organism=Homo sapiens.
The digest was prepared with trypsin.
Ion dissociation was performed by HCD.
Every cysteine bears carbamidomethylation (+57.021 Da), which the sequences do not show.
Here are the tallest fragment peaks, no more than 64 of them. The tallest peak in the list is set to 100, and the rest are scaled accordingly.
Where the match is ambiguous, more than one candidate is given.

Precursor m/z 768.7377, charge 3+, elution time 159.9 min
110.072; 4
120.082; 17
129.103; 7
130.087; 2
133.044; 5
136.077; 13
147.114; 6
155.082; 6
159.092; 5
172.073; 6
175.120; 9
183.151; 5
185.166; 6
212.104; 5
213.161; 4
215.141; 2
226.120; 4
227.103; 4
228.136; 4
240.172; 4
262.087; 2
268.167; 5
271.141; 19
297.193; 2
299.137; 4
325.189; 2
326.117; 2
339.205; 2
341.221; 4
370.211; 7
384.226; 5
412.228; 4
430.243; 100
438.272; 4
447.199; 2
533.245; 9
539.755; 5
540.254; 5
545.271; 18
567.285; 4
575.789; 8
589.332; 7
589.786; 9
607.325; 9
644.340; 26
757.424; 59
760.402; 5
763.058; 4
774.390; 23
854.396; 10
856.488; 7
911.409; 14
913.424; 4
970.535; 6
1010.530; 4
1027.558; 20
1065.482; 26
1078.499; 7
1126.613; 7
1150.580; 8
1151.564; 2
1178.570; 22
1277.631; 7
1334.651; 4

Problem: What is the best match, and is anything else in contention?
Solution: {"[-17.0265]-QPERLCSGPGIVGNVLVDPSAR": "99%"}

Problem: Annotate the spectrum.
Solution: 175.120: y(1) | 430.243: y(4) | 545.271: y(5) | 644.340: y(6) | 757.424: y(7) | 856.488: y(8) | 970.535: y(9) | 1027.558: y(10) | 607.325: b(5) | 911.409: b(8) | 1065.482: b(10) | 533.245: b(10)²⁺ | 1178.570: b(11) | 589.786: b(11)²⁺ | 1277.631: b(12) | 1334.651: b(13) | 774.390: b(15)²⁺ | 412.228: y(4)-H2O | 370.211: y(7)-H2O²⁺ | 1010.530: y(10)-NH3 | 447.199: b(8)-H2O²⁺ | 1150.580: a(11) | 763.058: precursor-NH3³⁺ | 155.082: GP internal | 172.073: GN internal | 185.166: IV-CO internal | 212.104: GPG internal | 213.161: IV internal | 227.103: PE internal | 268.167: PGI internal | 271.141: VGN internal | 299.137: SGPG internal | 325.189: GPGI internal | 384.226: IVGN internal | 133.044: Imm-C(cam)

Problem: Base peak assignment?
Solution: Ion: y(4). m/z: 430.243. Corresponds to the last 4 residues (PSAR), charge 1+.

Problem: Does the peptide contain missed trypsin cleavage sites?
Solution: 1, after R4.